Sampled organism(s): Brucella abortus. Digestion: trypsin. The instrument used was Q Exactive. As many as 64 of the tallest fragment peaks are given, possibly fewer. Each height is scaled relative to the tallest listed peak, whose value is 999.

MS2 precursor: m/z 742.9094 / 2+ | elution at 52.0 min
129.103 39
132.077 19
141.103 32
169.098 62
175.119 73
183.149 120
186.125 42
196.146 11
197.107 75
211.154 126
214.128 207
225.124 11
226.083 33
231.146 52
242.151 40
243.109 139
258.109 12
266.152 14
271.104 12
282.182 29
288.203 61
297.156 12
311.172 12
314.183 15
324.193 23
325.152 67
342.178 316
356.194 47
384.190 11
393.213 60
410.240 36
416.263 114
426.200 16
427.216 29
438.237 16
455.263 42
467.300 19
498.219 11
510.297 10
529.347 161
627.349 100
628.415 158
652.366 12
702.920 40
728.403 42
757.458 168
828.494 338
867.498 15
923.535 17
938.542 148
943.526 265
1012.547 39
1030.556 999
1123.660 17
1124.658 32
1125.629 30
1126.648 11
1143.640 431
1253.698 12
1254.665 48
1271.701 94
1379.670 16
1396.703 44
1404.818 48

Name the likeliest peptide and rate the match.
VNQLSDAEVLQIR
ID confidence: confident, 99%

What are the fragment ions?
y1+ (175.12); a2+ (186.13); QL internal (242.15); NQ internal (243.11); y2+ (288.20); a3+ (314.18); b3-NH3+ (325.15); b3+ (342.18); NQL internal (356.19); y3+ (416.26); b4-NH3+ (438.24); b4+ (455.26); y4+ (529.35); y11-H2O++ (627.35); y5+ (628.42); y6+ (757.46); y7+ (828.49); y8+ (943.53); y9-H2O+ (1012.55); y9+ (1030.56); y10-H2O+ (1125.63); y10+ (1143.64); y11-H2O+ (1253.70); y11-NH3+ (1254.67); y11+ (1271.70)

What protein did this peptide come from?
Small ribosomal subunit protein uS13 (rpsM, Q57CT0), residues 45 to 57.

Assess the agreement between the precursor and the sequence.
The error is +3.2 ppm, given a calculated m/z of 742.9070.

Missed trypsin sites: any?
Count: 0.